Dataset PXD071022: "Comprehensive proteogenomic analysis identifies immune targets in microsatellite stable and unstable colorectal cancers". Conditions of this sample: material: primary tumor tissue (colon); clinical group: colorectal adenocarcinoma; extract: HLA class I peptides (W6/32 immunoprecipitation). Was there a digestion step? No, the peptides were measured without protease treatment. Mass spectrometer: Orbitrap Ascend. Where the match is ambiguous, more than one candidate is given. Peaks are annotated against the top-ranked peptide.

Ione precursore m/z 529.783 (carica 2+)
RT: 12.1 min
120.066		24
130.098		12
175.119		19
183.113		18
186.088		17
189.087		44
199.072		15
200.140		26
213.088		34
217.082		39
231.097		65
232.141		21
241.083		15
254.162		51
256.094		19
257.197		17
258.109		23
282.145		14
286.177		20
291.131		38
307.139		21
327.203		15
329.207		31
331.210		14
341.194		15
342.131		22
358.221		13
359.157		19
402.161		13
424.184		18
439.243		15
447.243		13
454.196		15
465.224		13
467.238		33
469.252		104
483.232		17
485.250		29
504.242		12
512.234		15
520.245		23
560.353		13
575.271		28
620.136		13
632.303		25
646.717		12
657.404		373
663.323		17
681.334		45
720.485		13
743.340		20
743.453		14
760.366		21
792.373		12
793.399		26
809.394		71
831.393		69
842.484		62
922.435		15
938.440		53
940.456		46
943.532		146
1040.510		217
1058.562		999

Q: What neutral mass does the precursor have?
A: Take the m/z, subtract 1.00728, multiply what remains by 2, and you get 1057.551 Da.

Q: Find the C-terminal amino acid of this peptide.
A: Arginine, symbol R.

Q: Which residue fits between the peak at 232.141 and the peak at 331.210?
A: Observed difference: 99.069. Matching residue: valine (V). Residue mass: 99.068.

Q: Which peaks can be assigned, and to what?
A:
175.119,y_1
189.087,a_2
199.072,b_2-H2O
217.082,b_2
232.141,y_2
256.094,b_3-H2O
327.203,internal PTK
329.207,y_6 2+
331.210,y_3
402.161,b_4
560.353,y_5
657.404,y_6
842.484,y_8
943.532,y_9
1058.562,precursor

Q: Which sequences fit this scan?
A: DTGQPTKVGR (prob. 0.99)

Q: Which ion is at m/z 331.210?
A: The signal at m/z 331.210 corresponds to y_3, namely the last 3 residues (VGR), charge 1+.

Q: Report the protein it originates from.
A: Serine/threonine-protein kinase WNK1 (WNK1, Q9H4A3), residues 1936 to 1945.

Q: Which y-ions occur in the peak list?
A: y1, y2, y3, y5, y6, y8 and y9.

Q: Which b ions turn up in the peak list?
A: b2 and b4.